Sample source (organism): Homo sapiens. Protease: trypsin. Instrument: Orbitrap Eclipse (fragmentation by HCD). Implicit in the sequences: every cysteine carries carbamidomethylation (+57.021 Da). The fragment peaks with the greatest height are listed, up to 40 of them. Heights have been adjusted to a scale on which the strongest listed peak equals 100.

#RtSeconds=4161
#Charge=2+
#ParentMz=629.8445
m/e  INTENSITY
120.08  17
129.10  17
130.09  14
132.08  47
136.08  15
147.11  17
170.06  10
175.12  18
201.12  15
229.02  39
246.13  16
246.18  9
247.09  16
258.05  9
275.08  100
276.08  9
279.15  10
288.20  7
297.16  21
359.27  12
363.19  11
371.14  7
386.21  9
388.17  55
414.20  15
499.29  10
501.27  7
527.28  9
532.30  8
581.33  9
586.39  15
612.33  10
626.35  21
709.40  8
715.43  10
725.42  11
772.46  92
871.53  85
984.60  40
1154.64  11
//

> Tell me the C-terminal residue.
Lysine, written K.

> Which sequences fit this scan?
- NCLVGENLLVK (prob. 99%)

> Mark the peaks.
147.11 [y1] | 246.18 [y2] | 359.27 [y3] | 586.39 [y5] | 715.43 [y6] | 772.46 [y7] | 871.53 [y8] | 984.60 [y9] | 275.08 [b2] | 388.17 [b3] | 129.10 [y1-H2O] | 130.09 [y1-NH3] | 258.05 [b2-NH3] | 371.14 [b3-NH3] | 247.09 [a2] | 414.20 [GENL internal]